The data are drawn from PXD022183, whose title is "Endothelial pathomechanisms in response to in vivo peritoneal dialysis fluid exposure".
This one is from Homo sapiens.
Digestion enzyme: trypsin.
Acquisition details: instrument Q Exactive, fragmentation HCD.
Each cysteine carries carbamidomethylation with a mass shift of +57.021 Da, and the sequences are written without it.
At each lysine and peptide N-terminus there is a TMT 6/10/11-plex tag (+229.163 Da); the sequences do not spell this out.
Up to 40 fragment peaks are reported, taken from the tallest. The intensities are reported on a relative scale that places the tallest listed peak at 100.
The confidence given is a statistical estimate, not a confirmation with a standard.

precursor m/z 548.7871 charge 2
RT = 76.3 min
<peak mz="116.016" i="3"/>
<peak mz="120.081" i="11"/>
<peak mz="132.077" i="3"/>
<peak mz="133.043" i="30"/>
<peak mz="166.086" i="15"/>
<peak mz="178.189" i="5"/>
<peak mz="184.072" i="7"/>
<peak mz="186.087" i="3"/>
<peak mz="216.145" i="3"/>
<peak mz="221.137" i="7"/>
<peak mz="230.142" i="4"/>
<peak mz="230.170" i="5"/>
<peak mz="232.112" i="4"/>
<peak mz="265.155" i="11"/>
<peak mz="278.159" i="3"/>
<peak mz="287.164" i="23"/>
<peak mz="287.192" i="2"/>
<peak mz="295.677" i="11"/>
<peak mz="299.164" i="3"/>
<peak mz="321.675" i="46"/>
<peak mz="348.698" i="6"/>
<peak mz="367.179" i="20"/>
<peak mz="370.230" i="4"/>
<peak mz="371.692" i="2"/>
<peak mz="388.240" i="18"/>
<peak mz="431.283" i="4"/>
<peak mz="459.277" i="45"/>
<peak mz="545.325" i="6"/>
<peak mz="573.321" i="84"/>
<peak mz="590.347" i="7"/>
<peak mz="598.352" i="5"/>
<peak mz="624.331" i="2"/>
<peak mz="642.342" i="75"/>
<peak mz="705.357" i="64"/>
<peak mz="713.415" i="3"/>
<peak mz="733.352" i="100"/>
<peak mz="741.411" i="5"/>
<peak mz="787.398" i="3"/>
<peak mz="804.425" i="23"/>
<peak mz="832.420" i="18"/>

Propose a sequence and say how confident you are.
GTANCVVF 0.99

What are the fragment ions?
120.081: imm. F
133.043: imm. C(cam)
166.086: y1
186.087: int(AN)
230.170: intact tag
265.155: y2
287.192: b1
370.230: b2-H2O
388.240: b2
431.283: a3
459.277: b3
545.325: a4
573.321: b4
705.357: a5
733.352: b5
804.425: a6
832.420: b6

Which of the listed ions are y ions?
y1 and y2.

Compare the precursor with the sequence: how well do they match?
Expected m/z 548.7866; deviation +1.0 ppm.